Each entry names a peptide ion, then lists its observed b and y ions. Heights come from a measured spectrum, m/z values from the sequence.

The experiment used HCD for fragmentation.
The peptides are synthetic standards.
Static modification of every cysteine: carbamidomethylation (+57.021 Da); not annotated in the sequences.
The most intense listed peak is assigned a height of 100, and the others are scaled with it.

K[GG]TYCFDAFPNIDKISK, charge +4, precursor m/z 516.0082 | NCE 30
147.113/6 <y1>
234.145/7 <y2>
305.515/1 <y8^3>
344.193/11 <b2>
347.229/2 <y3>
409.243/2 <y7^2>
457.769/100 <y8^2>
465.195/2 <b6^2>
475.324/5 <y4>
507.256/19 <b3>
518.926/1 <y13^3>
531.303/29 <y9^2>
566.822/13 <y10^2>
590.351/7 <y5>
624.335/21 <y11^2>
667.287/37 <b4>
697.869/11 <y12^2>
703.435/6 <y6>
777.885/3 <y13^2>
814.355/4 <b5>
817.478/11 <y7>
914.531/54 <y8>
929.382/3 <b6>
1000.419/4 <b7>
1061.599/2 <y9>

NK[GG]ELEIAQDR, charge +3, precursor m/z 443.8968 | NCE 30
175.119/15 <y1>
209.606/2 <y3^2>
245.124/4 <y4^2>
290.146/11 <y2>
300.161/10 <b4^2>
301.666/3 <y5^2>
357.188/43 <b2>
418.204/44 <y3>
486.231/18 <b3>
489.242/100 <y4>
599.315/20 <b4>
602.326/36 <y5>
728.357/37 <b5>
731.368/12 <y6>
841.441/8 <b6>
844.452/2 <y7>

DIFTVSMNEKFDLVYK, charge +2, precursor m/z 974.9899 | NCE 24
147.113/15 <y1>
229.118/10 <b2>
310.176/99 <y2>
376.187/32 <b3>
409.245/11 <y3>
477.234/19 <b4>
522.329/41 <y4>
687.342/16 <y11^2>
714.329/16 <b12^2>
736.876/33 <y12^2>
770.871/10 <b13^2>
787.400/41 <y13^2>
860.934/90 <y14^2>
917.476/12 <y15^2>
1155.604/33 <y9>
1286.645/33 <y10>
1312.624/10 <b11>
1373.677/100 <y11>
1427.651/15 <b12>

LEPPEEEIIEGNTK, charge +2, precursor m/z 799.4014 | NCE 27
243.134/2 <b2>
629.812/3 <y11^2>
678.338/100 <y12^2>
1258.616/2 <y11>
1355.669/2 <y12>

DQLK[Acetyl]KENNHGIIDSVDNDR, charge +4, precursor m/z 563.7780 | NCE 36
175.119/19 <y1>
244.093/27 <b2>
290.146/5 <y2>
357.177/8 <b3>
404.189/34 <y3>
519.216/100 <y4>
527.282/4 <b4>
575.286/6 <b9^2>
603.797/36 <b10^2>
618.284/11 <y5>
660.339/16 <b11^2>
705.316/9 <y6>
716.881/5 <b12^2>
774.394/14 <b13^2>
817.910/5 <b14^2>
820.343/5 <y7>
1012.506/2 <b8>
1149.565/2 <b9>

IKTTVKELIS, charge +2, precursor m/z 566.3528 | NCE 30
106.050/17 <y1>
219.134/30 <y2>
242.186/100 <b2>
332.218/2 <y3>
343.234/18 <b3>
400.747/8 <b7^2>
444.282/4 <b4>
457.289/56 <b8^2>
461.261/1 <y4>
509.811/68 <y9^2>
513.832/61 <b9^2>
543.350/21 <b5>
589.356/21 <y5>
671.445/6 <b6>
688.424/11 <y6>
789.472/20 <y7>
800.488/13 <b7>
890.519/81 <y8>
913.572/46 <b8>
1018.614/4 <y9>
1026.656/8 <b9>

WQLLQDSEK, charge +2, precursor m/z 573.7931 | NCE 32
147.113/10 <y1>
276.155/4 <y2>
315.145/49 <b2>
360.182/1 <y6^2>
363.187/26 <y3>
428.229/11 <b3>
478.214/23 <y4>
606.273/25 <y5>
719.357/46 <y6>
832.441/100 <y7>
960.500/17 <y8>

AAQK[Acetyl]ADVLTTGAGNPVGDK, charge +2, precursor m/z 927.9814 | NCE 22
143.081/1 <b2>
147.113/4 <y1>
262.140/5 <y2>
271.140/6 <b3>
319.161/32 <y3>
441.246/31 <b4>
512.283/39 <b5>
515.282/49 <y5>
627.310/23 <b6>
629.325/11 <y6>
686.347/38 <y7>
726.378/63 <b7>
757.384/19 <y8>
792.915/8 <y16^2>
814.405/63 <y9>
839.462/59 <b8>
856.944/39 <y17^2>
892.463/3 <y18^2>
915.453/51 <y10>
940.510/26 <b9>
1016.501/100 <y11>
1041.557/13 <b10>
1098.579/5 <b11>
1129.585/90 <y12>
1169.616/17 <b12>
1226.638/7 <b13>
1228.653/22 <y13>
1340.680/22 <b14>
1343.680/55 <y14>
1414.717/44 <y15>
1536.802/12 <b16>
1584.823/9 <y16>

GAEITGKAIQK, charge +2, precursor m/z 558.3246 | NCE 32
129.066/47 <b2>
147.113/18 <y1>
258.108/71 <b3>
275.171/13 <y2>
371.193/8 <b4>
373.232/12 <y7^2>
388.255/9 <y3>
429.774/16 <y8^2>
459.293/15 <y4>
472.240/8 <b5>
494.295/14 <y9^2>
529.814/6 <y10^2>
587.388/7 <y5>
644.409/43 <y6>
657.357/2 <b7>
728.394/16 <b8>
745.457/100 <y7>
841.478/12 <b9>
858.541/28 <y8>
969.536/6 <b10>
987.583/9 <y9>

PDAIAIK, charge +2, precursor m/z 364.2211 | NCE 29
147.113/84 <y1>
213.087/33 <b2>
260.197/35 <y2>
284.124/53 <b3>
331.234/42 <y3>
397.208/27 <b4>
444.318/10 <y4>
468.245/38 <b5>
515.355/36 <y5>
630.382/100 <y6>

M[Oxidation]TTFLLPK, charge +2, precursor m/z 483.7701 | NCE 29
147.113/12 <y1>
244.166/100 <y2>
249.090/18 <b2>
309.205/3 <y5^2>
350.138/2 <b3>
357.250/21 <y3>
359.729/4 <y6^2>
470.334/15 <y4>
497.206/2 <b4>
610.291/3 <b5>
617.402/24 <y5>
718.450/38 <y6>
819.497/12 <y7>

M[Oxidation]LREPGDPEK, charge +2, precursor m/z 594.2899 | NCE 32
147.113/22 <y1>
276.155/8 <y2>
373.208/100 <y3>
408.189/4 <b7^2>
417.228/1 <b3>
546.270/7 <b4>
642.309/7 <y6>
643.323/1 <b5>
700.345/3 <b6>
815.372/90 <b7>
912.424/1 <b8>
1041.467/10 <b9>

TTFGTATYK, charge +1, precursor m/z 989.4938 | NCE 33
147.113/33 <y1>
203.103/13 <b2>
310.176/56 <y2>
350.171/4 <b3>
407.193/18 <b4>
411.224/100 <y3>
482.261/66 <y4>
508.240/13 <b5>
579.277/13 <b6>
583.309/36 <y5>
640.330/61 <y6>
680.325/17 <b7>
787.398/53 <y7>
843.388/6 <b8>
888.446/13 <y8>

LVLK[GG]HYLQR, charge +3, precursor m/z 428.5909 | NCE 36
175.119/25 <y1>
213.160/10 <b2>
303.178/16 <y2>
358.696/31 <y5^2>
416.262/25 <y3>
479.764/17 <y6^2>
536.307/5 <y7^2>
579.325/65 <y4>
585.841/2 <y8^2>
716.384/100 <y5>
958.522/13 <y6>
1071.606/2 <y7>